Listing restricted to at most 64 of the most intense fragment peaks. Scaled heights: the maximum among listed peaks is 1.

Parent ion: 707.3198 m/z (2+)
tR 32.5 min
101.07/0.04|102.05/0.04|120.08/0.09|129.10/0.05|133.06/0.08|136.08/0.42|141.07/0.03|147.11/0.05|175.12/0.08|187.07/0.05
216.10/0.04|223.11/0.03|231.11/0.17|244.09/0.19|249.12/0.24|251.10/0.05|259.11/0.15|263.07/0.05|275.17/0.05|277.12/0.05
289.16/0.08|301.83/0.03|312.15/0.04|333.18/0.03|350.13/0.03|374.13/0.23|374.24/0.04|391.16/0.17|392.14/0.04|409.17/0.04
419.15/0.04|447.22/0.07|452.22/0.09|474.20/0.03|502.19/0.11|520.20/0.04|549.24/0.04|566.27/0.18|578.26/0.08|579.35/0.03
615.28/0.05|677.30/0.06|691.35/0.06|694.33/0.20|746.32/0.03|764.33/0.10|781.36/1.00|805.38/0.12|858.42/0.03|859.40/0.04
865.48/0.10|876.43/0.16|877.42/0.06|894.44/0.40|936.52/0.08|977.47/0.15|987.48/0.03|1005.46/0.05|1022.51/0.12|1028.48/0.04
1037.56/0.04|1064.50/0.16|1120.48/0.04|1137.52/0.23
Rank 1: EFDQLSQNYNR (prob. 0.90)
Calculated mass: 1412.6321 Da
Error: -5.0 ppm
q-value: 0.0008
Observed mass: 1412.625 Da
Order not shown by the fragments: E1-F2
Ions assigned:
101.07/0.04 ?|102.05/0.04 a1|120.08/0.09 Imm-F|129.10/0.05 ?|133.06/0.08 ?|136.08/0.42 Imm-Y|141.07/0.03 ?|147.11/0.05 ?|175.12/0.08 y1|187.07/0.05 ?
216.10/0.04 internal SQ|223.11/0.03 ?|231.11/0.17 ?|244.09/0.19 internal DQ|249.12/0.24 a2|251.10/0.05 ?|259.11/0.15 b2-H2O|263.07/0.05 ?|275.17/0.05 ?|277.12/0.05 b2
289.16/0.08 y2|301.83/0.03 ?|312.15/0.04 ?|333.18/0.03 ?|350.13/0.03 ?|374.13/0.23 b3-H2O|374.24/0.04 ?|391.16/0.17 internal FDQ|392.14/0.04 b3|409.17/0.04 ?
419.15/0.04 ?|447.22/0.07 ?|452.22/0.09 y3|474.20/0.03 ?|502.19/0.11 b4-H2O|520.20/0.04 b4|549.24/0.04 y4-NH3|566.27/0.18 y4|578.26/0.08 ?|579.35/0.03 ?
615.28/0.05 b5-H2O|677.30/0.06 y5-NH3|691.35/0.06 ?|694.33/0.20 y5|746.32/0.03 ?|764.33/0.10 y6-NH3|781.36/1.00 y6|805.38/0.12 ?|858.42/0.03 ?|859.40/0.04 ?
865.48/0.10 ?|876.43/0.16 y7-H2O|877.42/0.06 y7-NH3|894.44/0.40 y7|936.52/0.08 ?|977.47/0.15 ?|987.48/0.03 ?|1005.46/0.05 ?|1022.51/0.12 y8|1028.48/0.04 ?
1037.56/0.04 ?|1064.50/0.16 ?|1120.48/0.04 ?|1137.52/0.23 y9
Apparently also in the isolation window: M[Oxidation]DNTAGSYALVGAK (2+, m/z 707.34): 147.11 [y1] | 263.07 [b2] | 275.17 [y3] | 374.24 [y4] | 865.48 [y9] | 936.52 [y10] | 1037.56 [y11]

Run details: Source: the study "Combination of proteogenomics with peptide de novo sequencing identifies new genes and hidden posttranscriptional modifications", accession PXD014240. Organism: Sordaria macrospora. Digestion was done with trypsin.